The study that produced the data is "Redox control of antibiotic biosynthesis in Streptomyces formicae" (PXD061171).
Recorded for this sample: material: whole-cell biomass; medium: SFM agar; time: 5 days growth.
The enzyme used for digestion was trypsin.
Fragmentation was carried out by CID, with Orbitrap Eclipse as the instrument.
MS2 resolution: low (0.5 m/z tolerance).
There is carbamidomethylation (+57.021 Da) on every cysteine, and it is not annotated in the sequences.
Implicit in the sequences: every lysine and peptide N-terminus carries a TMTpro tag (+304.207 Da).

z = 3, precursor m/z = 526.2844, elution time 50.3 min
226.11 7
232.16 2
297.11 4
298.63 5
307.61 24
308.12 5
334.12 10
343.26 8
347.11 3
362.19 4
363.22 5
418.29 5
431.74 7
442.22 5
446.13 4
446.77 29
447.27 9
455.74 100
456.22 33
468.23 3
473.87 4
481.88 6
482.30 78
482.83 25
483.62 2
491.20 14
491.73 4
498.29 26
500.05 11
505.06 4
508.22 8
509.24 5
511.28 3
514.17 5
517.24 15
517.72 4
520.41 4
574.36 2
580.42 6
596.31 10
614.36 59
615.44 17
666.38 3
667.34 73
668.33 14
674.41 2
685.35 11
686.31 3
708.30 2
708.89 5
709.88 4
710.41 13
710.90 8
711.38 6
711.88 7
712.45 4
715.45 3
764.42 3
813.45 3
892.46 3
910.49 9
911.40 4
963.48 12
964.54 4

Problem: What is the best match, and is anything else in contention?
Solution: YQAPQAPAVDGR [confident]

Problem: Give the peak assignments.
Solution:
232.16  y2
307.61  y6++
334.12  y7-H2O++ or b3++
343.26  y7++
347.11  y3
446.13  y4
446.77  y9-H2O++ or b5++
455.74  y9++
468.23  b1
482.30  b6++
491.20  y10++
517.24  y5
596.31  b2
614.36  y6
615.44  y6 iso1
667.34  b3
668.33  b3 iso1
685.35  y7
686.31  y7 iso1
764.42  b4
813.45  y8
892.46  b5
910.49  y9
911.40  y9 iso1
963.48  b6
964.54  b6 iso1

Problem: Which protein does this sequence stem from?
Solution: Secreted subtilisin-like protease (KY5_1732, A0A291Q4P7), residues 415 to 426.